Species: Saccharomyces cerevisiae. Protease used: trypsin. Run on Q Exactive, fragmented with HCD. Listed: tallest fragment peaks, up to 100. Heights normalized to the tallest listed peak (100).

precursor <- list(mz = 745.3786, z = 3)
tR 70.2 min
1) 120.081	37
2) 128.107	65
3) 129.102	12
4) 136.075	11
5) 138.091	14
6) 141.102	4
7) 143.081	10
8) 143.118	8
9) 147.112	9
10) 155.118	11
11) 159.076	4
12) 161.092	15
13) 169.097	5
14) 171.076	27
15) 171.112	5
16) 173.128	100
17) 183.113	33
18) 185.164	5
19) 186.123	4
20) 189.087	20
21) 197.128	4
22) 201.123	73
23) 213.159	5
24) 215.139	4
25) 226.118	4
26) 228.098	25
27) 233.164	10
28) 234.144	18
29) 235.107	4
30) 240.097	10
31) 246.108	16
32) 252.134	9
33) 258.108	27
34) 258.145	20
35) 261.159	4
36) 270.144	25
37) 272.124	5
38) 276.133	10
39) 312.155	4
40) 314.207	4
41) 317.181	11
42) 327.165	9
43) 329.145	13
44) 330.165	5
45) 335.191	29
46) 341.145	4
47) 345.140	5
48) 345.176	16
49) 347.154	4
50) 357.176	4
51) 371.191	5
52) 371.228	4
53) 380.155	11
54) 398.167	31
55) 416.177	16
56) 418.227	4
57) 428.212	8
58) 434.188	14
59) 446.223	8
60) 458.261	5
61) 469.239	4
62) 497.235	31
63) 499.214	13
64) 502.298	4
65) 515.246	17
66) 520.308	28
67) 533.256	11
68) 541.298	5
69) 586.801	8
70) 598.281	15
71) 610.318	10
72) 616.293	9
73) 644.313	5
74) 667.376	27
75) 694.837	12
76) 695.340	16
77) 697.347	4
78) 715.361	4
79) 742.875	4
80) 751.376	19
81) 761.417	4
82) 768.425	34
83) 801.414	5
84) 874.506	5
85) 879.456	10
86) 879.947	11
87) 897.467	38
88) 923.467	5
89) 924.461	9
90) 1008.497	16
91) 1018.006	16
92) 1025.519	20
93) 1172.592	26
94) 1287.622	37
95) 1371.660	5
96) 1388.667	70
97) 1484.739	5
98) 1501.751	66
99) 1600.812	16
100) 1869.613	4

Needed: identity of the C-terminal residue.
Lysine (K).

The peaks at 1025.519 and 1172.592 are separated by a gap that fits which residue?
Peak-to-peak difference 147.073; matches phenylalanine (F), residue mass 147.068.

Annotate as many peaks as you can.
y1: 147.112
y2: 234.144
y3: 335.191
y4: 520.308
y5: 667.376
y6: 768.425
y7: 897.467
y8: 1025.519
y9: 1172.592
y9 2+: 586.801
y10: 1287.622
y10 2+: 644.313
y11: 1388.667
y11 2+: 694.837
y12: 1501.751
y12 2+: 751.376
y13: 1600.812
y15 2+: 879.947
y16 2+: 923.467
b2: 201.123
y1-H2O: 129.102
y3-H2O: 317.181
y4-H2O: 502.298
y7-H2O: 879.456
y8-NH3: 1008.497
b2-H2O: 183.113
b3-H2O: 270.144
b4-H2O: 371.191
b7-H2O: 616.293
b8-H2O: 715.361
a2: 173.128
int. AV-CO: 143.118
int. SA: 159.076
int. TS-CO: 161.092
int. TS-H2O: 171.076
int. AV: 171.112
int. VL-CO: 185.164
int. TS: 189.087
int. LT-H2O: 197.128
int. VL: 213.159
int. LT: 215.139
int. SSA-H2O: 228.098
int. QE-H2O: 240.097
int. SSA: 246.108
int. QE: 258.108
int. SAV: 258.145
int. FQ: 276.133
int. LTD-H2O: 312.155
int. VLT: 314.207
int. LTD: 330.165
int. SSAV: 345.176
int. TSSA: 347.154
int. SAVL: 371.228
F immonium: 120.081
y11 2+ 13C: 695.340

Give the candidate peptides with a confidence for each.
VTSTSSAVLTDFQETFK(+57.02)TSK
ID confidence: 90%

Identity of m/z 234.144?
Ion: y2. m/z: 234.144. Corresponds to the last 2 residues (SK), charge 1+.

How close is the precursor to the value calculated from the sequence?
Calculated m/z: 745.3777; error: +1.1 ppm.

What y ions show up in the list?
y1, y2, y3, y4, y5, y6, y7, y8, y9, y10, y11, y12, y13, y15 and y16.